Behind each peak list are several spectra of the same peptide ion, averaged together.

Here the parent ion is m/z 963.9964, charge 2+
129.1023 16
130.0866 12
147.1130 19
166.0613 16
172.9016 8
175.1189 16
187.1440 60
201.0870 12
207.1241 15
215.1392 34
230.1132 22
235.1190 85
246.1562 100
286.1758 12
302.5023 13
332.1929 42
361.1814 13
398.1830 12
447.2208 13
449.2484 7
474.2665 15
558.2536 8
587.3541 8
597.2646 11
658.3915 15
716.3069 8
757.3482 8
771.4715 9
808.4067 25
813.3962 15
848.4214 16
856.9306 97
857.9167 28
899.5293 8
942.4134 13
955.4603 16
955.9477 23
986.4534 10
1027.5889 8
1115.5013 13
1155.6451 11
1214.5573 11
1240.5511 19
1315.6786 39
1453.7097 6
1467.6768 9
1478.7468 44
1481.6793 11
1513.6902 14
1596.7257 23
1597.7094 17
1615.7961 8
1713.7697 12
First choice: TLPHYC(+57.02)QQQIAIIDAR
Match probability: 99%
Modifications: carbamidomethylation on C6
Elemental formula: C84H135N25O25S
Calculated mass: 1925.9782 Da
Intensity explained: 59%
Residues whose order the peaks leave open: T1-L2
Explained peaks:
129.1023 16 ?
130.0866 12 ?
147.1130 19 ?
166.0613 16 ?
172.9016 8 ?
175.1189 16 y1
187.1440 60 a2
201.0870 12 ?
207.1241 15 int PH-28
215.1392 34 b2
230.1132 22 ?
235.1190 85 int PH
246.1562 100 y2
286.1758 12 ?
302.5023 13 ?
332.1929 42 ?
361.1814 13 y3
398.1830 12 int PHY
447.2208 13 ?
449.2484 7 b4
474.2665 15 y4
558.2536 8 ?
587.3541 8 y5
597.2646 11 ?
658.3915 15 y6
716.3069 8 ?
757.3482 8 ?
771.4715 9 y7
808.4067 25 y13^2+
813.3962 15 ?
848.4214 16 y14-17^2+
856.9306 97 y14^2+
857.9167 28 ?
899.5293 8 y8
942.4134 13 ?
955.4603 16 ?
955.9477 23 ?
986.4534 10 ?
1027.5889 8 y9
1115.5013 13 ?
1155.6451 11 y10
1214.5573 11 ?
1240.5511 19 ?
1315.6786 39 y11
1453.7097 6 b12
1467.6768 9 ?
1478.7468 44 y12
1481.6793 11 ?
1513.6902 14 ?
1596.7257 23 ?
1597.7094 17 ?
1615.7961 8 y13
1713.7697 12 ?

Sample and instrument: Sample organism: Escherichia coli. MS2 fragmentation method: HCD.